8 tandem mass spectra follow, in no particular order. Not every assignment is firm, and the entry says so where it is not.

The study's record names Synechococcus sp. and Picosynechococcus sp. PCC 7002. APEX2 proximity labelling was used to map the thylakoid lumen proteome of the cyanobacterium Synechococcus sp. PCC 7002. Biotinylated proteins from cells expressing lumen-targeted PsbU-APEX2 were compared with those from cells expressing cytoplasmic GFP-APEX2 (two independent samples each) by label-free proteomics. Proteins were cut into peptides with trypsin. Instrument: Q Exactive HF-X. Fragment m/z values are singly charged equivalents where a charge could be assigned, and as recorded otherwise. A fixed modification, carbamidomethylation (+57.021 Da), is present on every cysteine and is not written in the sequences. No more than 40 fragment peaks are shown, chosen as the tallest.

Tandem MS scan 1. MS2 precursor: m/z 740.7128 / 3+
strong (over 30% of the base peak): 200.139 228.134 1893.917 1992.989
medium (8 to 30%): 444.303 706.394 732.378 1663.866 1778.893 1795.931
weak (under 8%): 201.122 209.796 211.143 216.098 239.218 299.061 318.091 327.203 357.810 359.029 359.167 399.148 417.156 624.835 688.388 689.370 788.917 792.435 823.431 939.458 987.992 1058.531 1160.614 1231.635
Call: NIVDDSISQAGSLVDFDRLR (0.90)
Molecular formula: C94H154N28O34
Matched peaks: 444.303: y3 +RLR; 706.394: y5 +FD; 624.835: y11²⁺; 732.378: y13²⁺ +SQ; 788.917: y14²⁺ +I; 1663.866: y15 +S; 1778.893: y16 +D; 1893.917: y17 +D; 1992.989: y18 +V; 228.134: b2 +NI; 327.203: b3 +V; 688.388: y5-H2O; 689.370: y5-NH3; 1231.635: y11-NH3; 823.431: y15-H2O²⁺; 987.992: y18-H2O²⁺; 200.139: a2; 201.122: internal SI; 216.098: internal SQ; 318.091: internal DDS; 417.156: internal VDDS

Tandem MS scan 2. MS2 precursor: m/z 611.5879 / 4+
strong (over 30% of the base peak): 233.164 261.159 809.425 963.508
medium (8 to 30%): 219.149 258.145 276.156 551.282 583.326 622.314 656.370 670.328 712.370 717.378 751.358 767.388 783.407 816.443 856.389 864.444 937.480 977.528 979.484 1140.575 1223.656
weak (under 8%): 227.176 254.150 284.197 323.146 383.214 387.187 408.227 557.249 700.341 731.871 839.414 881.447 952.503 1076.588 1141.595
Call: AVIITDSSHVVLSAIQPETVAHR (0.90)
Molecular formula: C107H179N31O34
Matched peaks: 383.214: y3 +AHR; 583.326: y5 +TV; 712.370: y6 +E; 809.425: y7 +P; 937.480: y8 +Q; 284.197: b3 +AVI

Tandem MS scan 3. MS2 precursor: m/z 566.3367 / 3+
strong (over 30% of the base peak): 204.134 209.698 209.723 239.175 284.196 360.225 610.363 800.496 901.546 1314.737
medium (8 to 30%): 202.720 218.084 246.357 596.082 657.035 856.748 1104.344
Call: AIVVIGNETGKVGVGVGK (0.90)
Molecular formula: C75H133N21O23
Matched peaks: 204.134: y2 +GK; 360.225: y4 +GV; 800.496: y9; 901.546: y10 +T; 1314.737: y14; 284.196: b3 +AIV

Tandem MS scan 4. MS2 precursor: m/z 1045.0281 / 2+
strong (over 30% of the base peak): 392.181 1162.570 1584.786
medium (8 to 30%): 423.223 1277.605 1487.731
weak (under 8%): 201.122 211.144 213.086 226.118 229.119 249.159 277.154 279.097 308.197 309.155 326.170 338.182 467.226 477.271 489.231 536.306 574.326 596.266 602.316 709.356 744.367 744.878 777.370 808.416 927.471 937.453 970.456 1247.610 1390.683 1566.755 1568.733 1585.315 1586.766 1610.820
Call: LYDLPPLDPQEVIEEYR (0.99)
Molecular formula: C96H145N21O31
Matched peaks: 338.182: y2 +YR; 467.226: y3 +E; 596.266: y4 +E; 709.356: y5 +I; 808.416: y6 +V; 937.453: y7 +E; 1162.570: y9 +PQ; 1277.605: y10 +D; 1390.683: y11 +L; 1487.731: y12 +P; 744.367: y12²⁺; 1584.786: y13 +P; 277.154: b2 +LY; 392.181: b3 +D; 602.316: b5 +LP; 927.471: b8 +PLD; 249.159: a2; 574.326: a5; 201.122: internal DL-CO; 211.144: internal LP; 213.086: internal DP; 226.118: internal PQ; 229.119: internal DL; 279.097: internal YD; 308.197: internal LPP; 326.170: internal DLP; 423.223: internal DLPP; 489.231: internal YDLP

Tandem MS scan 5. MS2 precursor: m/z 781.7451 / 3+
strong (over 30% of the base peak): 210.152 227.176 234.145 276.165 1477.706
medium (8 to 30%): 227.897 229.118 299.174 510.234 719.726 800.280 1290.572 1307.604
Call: LLIQGNNIAVTESIHDYVESK (0.60)
Matched peaks: 234.145: y2 +SK; 1307.604: y11; 1477.706: y13 +AV; 227.176: b2 +LL; 1290.572: y11-NH3; 229.118: internal VE; 299.174: internal IQG

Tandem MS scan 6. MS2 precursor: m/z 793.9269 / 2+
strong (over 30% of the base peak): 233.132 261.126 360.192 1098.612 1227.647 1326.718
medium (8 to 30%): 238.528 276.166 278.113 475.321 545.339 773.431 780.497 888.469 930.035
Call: M[Oxidation]IVEPIDLDVIASR (0.90)
Molecular formula: C69H119N17O23S
Matched peaks: 545.339: y5; 773.431: y7 +LD; 888.469: y8 +D; 1098.612: y10 +PI; 1227.647: y11 +E; 1326.718: y12 +V; 261.126: b2 +M[Oxidation]I; 360.192: b3 +V; 233.132: a2

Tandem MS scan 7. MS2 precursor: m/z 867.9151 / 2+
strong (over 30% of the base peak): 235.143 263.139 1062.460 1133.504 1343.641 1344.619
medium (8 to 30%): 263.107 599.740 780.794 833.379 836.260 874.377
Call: VYEPIASTSTNDFYK (0.90)
Molecular formula: C79H115N17O27
Matched peaks: 874.377: y7; 1062.460: y9 +ST; 1133.504: y10 +A; 1343.641: y12 +PI; 263.139: b2 +VY; 235.143: a2

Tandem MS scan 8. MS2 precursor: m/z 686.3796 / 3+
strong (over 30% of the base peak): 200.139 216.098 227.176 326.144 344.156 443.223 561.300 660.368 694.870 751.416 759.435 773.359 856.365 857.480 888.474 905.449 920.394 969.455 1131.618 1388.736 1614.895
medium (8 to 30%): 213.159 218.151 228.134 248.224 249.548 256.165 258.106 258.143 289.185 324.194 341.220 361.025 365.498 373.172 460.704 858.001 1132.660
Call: NTQVIISGIDKEVVGNTAAK (0.99)
Molecular formula: C88H153N25O31
Matched peaks: 218.151: y2 +AK; 289.185: y3 +A; 561.300: y6 +GNT; 660.368: y7 +V; 759.435: y8 +V; 888.474: y9 +E; 1131.618: y11 +DK; 1388.736: y14 +SGI; 694.870: y14²⁺; 751.416: y15²⁺ +I; 1614.895: y16 +I; 857.480: y17²⁺ +V; 216.098: b2 +NT; 344.156: b3 +Q; 443.223: b4 +V; 200.139: y2-H2O; 326.144: b3-H2O; 213.159: internal VI; 227.176: internal II; 228.134: internal QV; 256.165: internal VVG; 258.143: internal KE; 341.220: internal QVI; 373.172: internal DKE